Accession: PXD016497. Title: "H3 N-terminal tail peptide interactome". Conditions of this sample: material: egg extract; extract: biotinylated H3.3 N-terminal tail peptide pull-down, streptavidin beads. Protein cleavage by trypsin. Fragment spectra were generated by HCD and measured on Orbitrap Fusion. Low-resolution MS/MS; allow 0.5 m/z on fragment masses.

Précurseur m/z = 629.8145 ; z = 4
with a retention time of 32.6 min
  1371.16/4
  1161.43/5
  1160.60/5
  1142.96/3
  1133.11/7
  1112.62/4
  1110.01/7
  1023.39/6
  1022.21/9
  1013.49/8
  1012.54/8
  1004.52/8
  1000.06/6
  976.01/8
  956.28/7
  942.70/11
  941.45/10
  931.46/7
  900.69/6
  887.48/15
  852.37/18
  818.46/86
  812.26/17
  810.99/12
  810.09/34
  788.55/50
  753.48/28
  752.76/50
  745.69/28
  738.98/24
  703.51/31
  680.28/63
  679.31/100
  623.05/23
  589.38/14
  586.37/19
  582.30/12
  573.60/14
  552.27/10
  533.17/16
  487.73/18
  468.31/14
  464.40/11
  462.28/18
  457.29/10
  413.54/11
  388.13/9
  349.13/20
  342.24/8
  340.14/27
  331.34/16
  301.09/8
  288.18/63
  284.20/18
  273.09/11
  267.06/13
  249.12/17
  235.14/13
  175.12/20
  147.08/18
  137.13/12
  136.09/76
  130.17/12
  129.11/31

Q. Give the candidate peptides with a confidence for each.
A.
1) NWRDKETTEGMGVAYVPNHIAK [near certain]

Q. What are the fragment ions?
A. {"y6+": 679.31, "imm. Y": 136.09, "b14++": 788.55, "b13++": 752.76, "y1-H2O+": 129.11, "b12++": 703.51, "y6++": 340.14, "b2-NH3+": 284.20, "y1+": 147.08, "y3+": 331.34, "y4+": 468.31, "y5+": 582.30, "a2+": 273.09, "b3+": 457.29, "y8+": 941.45, "b2+": 301.09, "b8-H2O+": 1013.49, "y9+": 1012.54, "b9+": 1160.60}

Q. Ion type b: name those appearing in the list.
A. b2, b3, b9, b12, b13 and b14.

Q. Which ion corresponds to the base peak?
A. The peak at m/z 679.31 is the ion y6+, which here means the last 6 residues (PNHIAK), charge 1+.

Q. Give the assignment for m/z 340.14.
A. The ion at m/z 340.14 is y6++, corresponding to the last 6 residues (PNHIAK), charge 2+.

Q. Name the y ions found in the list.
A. y1, y3, y4, y5, y6, y8 and y9.